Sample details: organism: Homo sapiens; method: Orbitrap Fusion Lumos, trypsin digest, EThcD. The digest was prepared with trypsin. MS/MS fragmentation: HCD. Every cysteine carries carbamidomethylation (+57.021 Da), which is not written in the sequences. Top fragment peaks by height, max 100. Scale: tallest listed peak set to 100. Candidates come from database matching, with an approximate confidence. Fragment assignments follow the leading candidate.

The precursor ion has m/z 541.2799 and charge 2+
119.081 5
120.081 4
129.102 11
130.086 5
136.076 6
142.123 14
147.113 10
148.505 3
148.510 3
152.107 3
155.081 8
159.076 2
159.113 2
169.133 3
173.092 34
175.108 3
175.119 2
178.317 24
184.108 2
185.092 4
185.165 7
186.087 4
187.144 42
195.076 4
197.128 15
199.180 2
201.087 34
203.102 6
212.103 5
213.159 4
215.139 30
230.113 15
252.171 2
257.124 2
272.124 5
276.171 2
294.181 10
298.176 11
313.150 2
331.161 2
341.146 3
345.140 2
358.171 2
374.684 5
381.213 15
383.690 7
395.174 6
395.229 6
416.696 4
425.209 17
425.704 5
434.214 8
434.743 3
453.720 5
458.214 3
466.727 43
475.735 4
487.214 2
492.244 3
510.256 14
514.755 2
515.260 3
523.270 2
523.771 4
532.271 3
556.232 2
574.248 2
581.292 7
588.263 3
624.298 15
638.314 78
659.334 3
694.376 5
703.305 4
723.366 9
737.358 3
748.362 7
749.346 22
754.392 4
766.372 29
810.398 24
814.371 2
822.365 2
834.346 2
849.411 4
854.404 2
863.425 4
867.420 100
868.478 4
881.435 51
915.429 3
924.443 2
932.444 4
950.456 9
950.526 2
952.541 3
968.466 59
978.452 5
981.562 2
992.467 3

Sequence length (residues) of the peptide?
Its length is 10 residues.

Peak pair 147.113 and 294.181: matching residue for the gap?
The two peaks differ by 147.068; this matches phenylalanine (F), residue mass 147.068.

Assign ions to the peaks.
147.11 [y1] | 294.18 [y2] | 381.21 [y3] | 510.26 [y4] | 581.29 [y5] | 638.31 [y6] | 766.37 [y7] | 383.69 [y7(2+)] | 867.42 [y8] | 434.21 [y8(2+)] | 968.47 [y9] | 215.14 [b2] | 129.10 [y1-H2O] | 130.09 [y1-NH3] | 276.17 [y2-H2O] | 492.24 [y4-H2O] | 748.36 [y7-H2O] | 749.35 [y7-NH3] | 374.68 [y7-H2O(2+)] | 849.41 [y8-H2O] | 425.21 [y8-H2O(2+)] | 425.70 [y8-NH3(2+)] | 950.46 [y9-H2O] | 475.74 [y9-H2O(2+)] | 197.13 [b2-H2O] | 298.18 [b3-H2O] | 187.14 [a2] | 532.27 [precursor-H2O(2+)] | 175.11 [internal TT-CO] | 185.09 [internal TT-H2O] | 186.09 [internal QG] | 203.10 [internal TT] | 212.10 [internal TQ-H2O] | 230.11 [internal TQ] | 257.12 [internal QGA] | 313.15 [internal TTQ-H2O] | 331.16 [internal TTQ] | 345.14 [internal GAES] | 358.17 [internal TQGA] | 120.08 [F immonium]

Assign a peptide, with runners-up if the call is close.
  ITTQGAESFK (confidence 0.99)
Likely also present: AEASVNDTFK (2+), giving 201.09 [b2] | 272.12 [b3] | 395.23 [y3] | 624.30 [y5] | 723.37 [y6] | 810.40 [y7] | 881.44 [y8]